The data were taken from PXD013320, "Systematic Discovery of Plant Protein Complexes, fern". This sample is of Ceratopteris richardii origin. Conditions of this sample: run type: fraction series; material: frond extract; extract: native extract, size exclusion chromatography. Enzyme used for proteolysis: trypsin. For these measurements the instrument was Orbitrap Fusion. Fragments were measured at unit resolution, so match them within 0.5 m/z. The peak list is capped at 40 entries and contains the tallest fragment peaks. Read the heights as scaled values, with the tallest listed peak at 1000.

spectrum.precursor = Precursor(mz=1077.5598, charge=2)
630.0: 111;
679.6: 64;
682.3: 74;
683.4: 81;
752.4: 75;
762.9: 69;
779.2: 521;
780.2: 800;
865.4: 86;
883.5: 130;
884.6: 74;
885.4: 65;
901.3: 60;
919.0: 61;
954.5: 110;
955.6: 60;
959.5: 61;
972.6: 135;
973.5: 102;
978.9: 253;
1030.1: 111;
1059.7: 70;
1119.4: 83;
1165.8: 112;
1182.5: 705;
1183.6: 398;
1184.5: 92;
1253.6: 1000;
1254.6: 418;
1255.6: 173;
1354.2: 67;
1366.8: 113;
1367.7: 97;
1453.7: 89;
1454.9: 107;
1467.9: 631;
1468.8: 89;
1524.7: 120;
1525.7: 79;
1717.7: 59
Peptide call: SSGVISVASIAPFDGVQTQYK
Reliability: high
PTMs: none; Molecular formula: C96H152N24O32; Calculated monoisotopic mass: 2153.1004 Da; Precursor mass error: +2.1 ppm; Intensity explained: 52%; Order not fixed by the main ion series: S1-V7, P12-K21
Labelled peaks:
630.0: b7
683.4: b8-H2O
762.9: y14 2+
883.5: b10-H2O
884.6: b10-H2O isotope
901.3: b10
954.5: b11-H2O
955.6: b11-H2O isotope
972.6: b11
973.5: b11 isotope
1182.5: y10
1183.6: y10 isotope
1253.6: y11
1254.6: y11 isotope
1366.8: y12
1367.7: y12 isotope
1453.7: y13
1524.7: y14
1525.7: y14 isotope